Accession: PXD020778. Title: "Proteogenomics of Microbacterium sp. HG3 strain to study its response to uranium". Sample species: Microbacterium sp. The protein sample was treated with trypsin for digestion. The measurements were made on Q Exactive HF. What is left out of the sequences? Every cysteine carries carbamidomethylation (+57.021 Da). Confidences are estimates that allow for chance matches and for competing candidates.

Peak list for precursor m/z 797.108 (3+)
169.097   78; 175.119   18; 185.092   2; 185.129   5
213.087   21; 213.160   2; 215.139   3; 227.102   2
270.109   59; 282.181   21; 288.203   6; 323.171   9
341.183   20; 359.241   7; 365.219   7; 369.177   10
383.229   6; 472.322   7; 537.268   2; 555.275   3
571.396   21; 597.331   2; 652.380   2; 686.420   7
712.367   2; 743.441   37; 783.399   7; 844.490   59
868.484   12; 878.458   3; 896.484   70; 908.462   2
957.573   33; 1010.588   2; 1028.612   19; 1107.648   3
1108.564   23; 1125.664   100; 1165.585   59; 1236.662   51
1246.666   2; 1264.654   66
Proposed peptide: (+42.01)-TTPVRDALPDGVPALTGDVLAIR, confident
Chemical formula: C105H177N29O34
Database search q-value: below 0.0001
Protein match: UDP-N-acetylglucosamine 1-carboxyvinyltransferase (murA, A0ACD4B1I0)
Stretches of unproven order: T1-R5, P9-D10
Peak labels:
175.119 y1
288.203 y2
359.241 y3
472.322 y4
571.396 y5
686.420 y6
743.441 y7
844.490 y8
957.573 y9
1028.612 y10
1125.664 y11
597.331 b5
712.367 b6
783.399 b7
896.484 b8
1108.564 b10
1165.585 b11
1264.654 b12
1107.648 y11-H2O
227.102 b2-H2O
868.484 a8
1236.662 a12
169.097 int. PA
185.092 int. PD-CO
185.129 int. AL
213.087 int. PD
213.160 int. VL
215.139 int. LT
270.109 int. PDG
282.181 int. ALP
369.177 int. PDGV
383.229 int. PALT
537.268 int. PDGVPA
555.275 int. PALTGD
652.380 int. PVRDAL